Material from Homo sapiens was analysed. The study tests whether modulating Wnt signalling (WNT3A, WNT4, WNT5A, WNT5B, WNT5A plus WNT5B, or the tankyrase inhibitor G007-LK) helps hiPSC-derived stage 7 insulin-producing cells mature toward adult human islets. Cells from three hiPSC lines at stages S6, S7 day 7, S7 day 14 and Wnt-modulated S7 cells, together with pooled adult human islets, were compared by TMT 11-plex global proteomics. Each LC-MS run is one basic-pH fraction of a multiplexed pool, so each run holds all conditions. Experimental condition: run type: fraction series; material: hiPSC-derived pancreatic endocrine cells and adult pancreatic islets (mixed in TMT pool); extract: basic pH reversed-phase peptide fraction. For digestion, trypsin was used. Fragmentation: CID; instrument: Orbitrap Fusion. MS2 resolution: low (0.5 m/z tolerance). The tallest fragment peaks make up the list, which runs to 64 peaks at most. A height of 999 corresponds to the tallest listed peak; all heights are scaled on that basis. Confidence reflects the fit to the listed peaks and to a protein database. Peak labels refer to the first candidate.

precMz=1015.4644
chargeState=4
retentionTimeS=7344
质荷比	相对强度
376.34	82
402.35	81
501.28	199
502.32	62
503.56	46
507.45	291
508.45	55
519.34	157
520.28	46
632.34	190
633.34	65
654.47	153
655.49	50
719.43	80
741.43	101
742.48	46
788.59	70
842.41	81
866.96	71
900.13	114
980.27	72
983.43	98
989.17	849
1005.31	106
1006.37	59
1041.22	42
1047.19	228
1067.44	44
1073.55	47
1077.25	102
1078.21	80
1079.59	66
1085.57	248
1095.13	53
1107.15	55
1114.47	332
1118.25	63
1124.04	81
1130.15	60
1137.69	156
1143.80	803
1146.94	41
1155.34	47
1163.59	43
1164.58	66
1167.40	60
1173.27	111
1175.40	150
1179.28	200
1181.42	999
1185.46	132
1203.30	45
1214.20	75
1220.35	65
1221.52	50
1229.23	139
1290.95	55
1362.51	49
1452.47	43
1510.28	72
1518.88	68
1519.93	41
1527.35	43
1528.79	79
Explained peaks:
* 376.34 = y1
* 501.28 = b4-H2O
* 502.32 = b4-H2O M+1
* 507.45 = y2
* 508.45 = y2 M+1
* 519.34 = b4
* 520.28 = b4 M+1
* 632.34 = b5
* 633.34 = b5 M+1
* 654.47 = y3
* 655.49 = y3 M+1
* 719.43 = b6
* 741.43 = y4
* 742.48 = y4 M+1
* 842.41 = y5
* 866.96 = y13++
* 900.13 = y21+++
* 989.17 = y24+++
* 1005.31 = y6
* 1006.37 = y6 M+1
* 1047.19 = y26+++
* 1085.57 = y27+++ or y17-H2O++
* 1114.47 = y28+++
* 1362.51 = b13
* 1518.88 = b28-H2O++
Sequences that fit:
1) (ac)-M(ox)ETVISSDSSPAVENEHPQETPESNNSVYTSFMK(tmt): highly likely
Mods: acetylation on the N-terminus, oxidation on M1 and a TMT 6/10/11-plex tag on K34
Elemental formula: C168[13C]4H265N42[15N]O66S2
Theoretical neutral mass: 4057.8248 Da
Share of listed intensity explained: 45%
Backbone bonds with an ion: 13 of 33
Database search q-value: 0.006
Protein match: 5'-AMP-activated protein kinase subunit gamma-1 (PRKAG1, P54619)
Protein positions: 1-34
Taxon: Homo sapiens
Neutral mass: 4057.828 Da